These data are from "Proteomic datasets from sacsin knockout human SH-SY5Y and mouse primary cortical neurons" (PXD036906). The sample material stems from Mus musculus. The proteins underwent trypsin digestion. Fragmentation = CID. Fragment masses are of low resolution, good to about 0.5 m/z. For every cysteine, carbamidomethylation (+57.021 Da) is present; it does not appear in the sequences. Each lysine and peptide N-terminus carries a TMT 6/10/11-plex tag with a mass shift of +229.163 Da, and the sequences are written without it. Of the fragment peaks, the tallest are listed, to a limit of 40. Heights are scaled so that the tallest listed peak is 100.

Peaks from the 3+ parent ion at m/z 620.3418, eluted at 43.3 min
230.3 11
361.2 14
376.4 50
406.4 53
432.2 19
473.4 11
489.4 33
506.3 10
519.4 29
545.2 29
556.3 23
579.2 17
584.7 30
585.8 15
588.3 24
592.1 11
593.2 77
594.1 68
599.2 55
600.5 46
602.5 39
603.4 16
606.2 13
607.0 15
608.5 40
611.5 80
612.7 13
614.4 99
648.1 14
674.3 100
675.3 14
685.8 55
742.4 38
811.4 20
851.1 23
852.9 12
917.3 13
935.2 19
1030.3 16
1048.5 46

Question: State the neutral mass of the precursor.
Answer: 1858.004 Da, where the mass equals 3 times (m/z − 1.00728).

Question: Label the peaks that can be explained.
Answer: {"674.3": "y4", "614.4": "parent-H2O+++", "593.2": "b8++", "685.8": "b10++", "406.4": "y5++", "376.4": "y1", "1048.5": "b7", "742.4": "b11++", "489.4": "y2", "519.4": "b2", "811.4": "y5", "675.3": "y4 13C", "648.1": "b3", "606.2": "y9++", "506.3": "y7++"}

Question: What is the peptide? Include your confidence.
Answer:
  CEELSSLHGQLK [0.99]

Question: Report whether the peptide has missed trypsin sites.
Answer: Zero missed sites.

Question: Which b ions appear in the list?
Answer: b2, b3, b7, b8, b10 and b11.

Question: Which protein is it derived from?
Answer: Ribosome-binding protein 1 (Rrbp1, Q99PL5), residues 1136 to 1147 (shared; other genes: 1).

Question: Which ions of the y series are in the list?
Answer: y1, y2, y4, y5, y7 and y9.